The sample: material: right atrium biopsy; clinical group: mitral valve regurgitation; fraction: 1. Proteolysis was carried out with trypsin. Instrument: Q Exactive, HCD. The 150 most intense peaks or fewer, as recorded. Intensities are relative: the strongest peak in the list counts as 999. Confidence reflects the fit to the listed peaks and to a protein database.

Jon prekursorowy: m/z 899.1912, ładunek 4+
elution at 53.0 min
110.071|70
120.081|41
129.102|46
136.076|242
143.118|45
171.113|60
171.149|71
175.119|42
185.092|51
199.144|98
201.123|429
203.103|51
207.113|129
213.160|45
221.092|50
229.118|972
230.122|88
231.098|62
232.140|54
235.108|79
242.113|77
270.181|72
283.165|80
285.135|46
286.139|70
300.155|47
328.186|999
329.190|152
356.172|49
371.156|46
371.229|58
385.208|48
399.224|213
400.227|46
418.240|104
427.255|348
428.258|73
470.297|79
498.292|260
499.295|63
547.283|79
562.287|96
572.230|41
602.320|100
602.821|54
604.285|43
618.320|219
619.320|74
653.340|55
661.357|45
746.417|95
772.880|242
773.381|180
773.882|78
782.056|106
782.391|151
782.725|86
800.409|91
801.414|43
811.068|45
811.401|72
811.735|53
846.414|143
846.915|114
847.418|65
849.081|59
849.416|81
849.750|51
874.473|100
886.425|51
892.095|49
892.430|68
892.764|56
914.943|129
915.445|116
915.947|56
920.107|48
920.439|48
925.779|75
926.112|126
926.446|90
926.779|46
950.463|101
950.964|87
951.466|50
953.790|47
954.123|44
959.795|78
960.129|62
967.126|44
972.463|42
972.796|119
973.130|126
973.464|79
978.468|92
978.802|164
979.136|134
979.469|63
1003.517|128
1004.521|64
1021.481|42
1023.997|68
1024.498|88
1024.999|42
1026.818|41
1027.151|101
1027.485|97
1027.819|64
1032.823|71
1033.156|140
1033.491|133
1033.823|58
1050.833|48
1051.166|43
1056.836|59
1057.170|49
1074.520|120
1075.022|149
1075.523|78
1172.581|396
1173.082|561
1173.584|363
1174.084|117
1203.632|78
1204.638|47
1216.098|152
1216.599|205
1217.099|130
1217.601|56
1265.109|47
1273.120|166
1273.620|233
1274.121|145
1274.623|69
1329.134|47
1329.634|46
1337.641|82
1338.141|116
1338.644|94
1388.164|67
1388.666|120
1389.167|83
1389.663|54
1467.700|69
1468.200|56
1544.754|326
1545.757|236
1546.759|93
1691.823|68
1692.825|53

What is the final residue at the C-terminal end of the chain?
R, arginine.

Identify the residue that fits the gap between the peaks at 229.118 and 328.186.
A residue mass of 99.068, that of valine (V), matches the observed gap of 99.068.

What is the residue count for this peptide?
It contains 33 residues.

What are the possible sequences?
DLVVAYGTTENSPVTFAHFPEDTVEQKAESVGR
Posterior probability: 0.99

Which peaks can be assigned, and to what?
110.071: imm. H; 120.081: imm. F; 136.076: imm. Y; 143.118: int(VA-CO); 171.113: int(VA); 171.149: int(VV-CO); 175.119: y1+; 185.092: int(SP); 199.144: int(VV); 201.123: a2+; 203.103: int(TT); 207.113: int(AY-CO); 213.160: int(LV); 221.092: int(YG); 229.118: b2+; 230.122: b2+ isotope; 231.098: int(TE); 232.140: y2+; 235.108: int(AY); 270.181: int(VVA); 285.135: int(HF); 328.186: b3+; 329.190: b3+ isotope; 356.172: int(FAH); 385.208: int(SPVT); 400.227: y4-H2O+; 418.240: y4+; 427.255: b4+; 428.258: b4+ isotope; 470.297: a5+; 498.292: b5+; 499.295: b5+ isotope; 547.283: y5+; 602.320: y11++; 602.821: y11++ isotope; 618.320: y6+; 619.320: y6+ isotope; 653.340: int(PVTFAH); 661.357: b6+; 746.417: y7+; 772.880: y14++; 773.381: y14++ isotope; 773.882: y14++ 2nd isotope; 782.056: y21+++; 782.391: y21+++ isotope; 782.725: y21+++ 2nd isotope; 811.068: y22+++; 811.401: y22+++ isotope; 811.735: y22+++ 2nd isotope; 846.414: y15++; 846.915: y15++ isotope; 847.418: y15++ 2nd isotope; 849.081: y23+++; 849.416: y23+++ isotope; 849.750: y23+++ 2nd isotope; 874.473: y8+; 892.095: y24+++; 892.430: y24+++ isotope; 892.764: y24+++ 2nd isotope; 914.943: y16++; 915.445: y16++ isotope; 915.947: y16++ 2nd isotope; 925.779: y25+++; 926.112: y25+++ isotope; 926.446: y25+++ 2nd isotope; 926.779: y25+++ 3rd isotope; 950.463: y17++; 950.964: y17++ isotope; 951.466: y17++ 2nd isotope; 978.468: y27+++; 978.802: y27+++ isotope; 979.136: y27+++ 2nd isotope; 979.469: y27+++ 3rd isotope; 1003.517: y9+; 1004.521: y9+ isotope; 1023.997: y18++; 1024.498: y18++ isotope; 1024.999: y18++ 2nd isotope; 1032.823: y28+++; 1033.156: y28+++ isotope; 1033.491: y28+++ 2nd isotope; 1033.823: y28+++ 3rd isotope; 1074.520: y19++; 1075.022: y19++ isotope; 1075.523: y19++ 2nd isotope; 1172.581: y21++; 1173.082: y21++ isotope; 1173.584: y21++ 2nd isotope; 1174.084: y21++ 3rd isotope; 1203.632: y11+; 1204.638: y11+ isotope; 1216.098: y22++; 1216.599: y22++ isotope; 1217.099: y22++ 2nd isotope; 1217.601: y22++ 3rd isotope; 1273.120: y23++; 1273.620: y23++ isotope; 1274.121: y23++ 2nd isotope; 1274.623: y23++ 3rd isotope; 1329.134: y24-NH3++; 1329.634: y24-NH3++ isotope; 1337.641: y24++; 1338.141: y24++ isotope; 1338.644: y24++ 2nd isotope; 1388.164: y25++; 1388.666: y25++ isotope; 1389.167: y25++ 2nd isotope; 1389.663: y25++ 3rd isotope; 1544.754: y14+; 1545.757: y14+ isotope; 1546.759: y14+ 2nd isotope; 1691.823: y15+; 1692.825: y15+ isotope

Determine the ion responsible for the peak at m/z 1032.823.
At m/z 1032.823 the ion is y28+++, which denotes the last 28 residues (YGTTENSPVTFAHFPEDTVEQKAESVGR), charge 3+.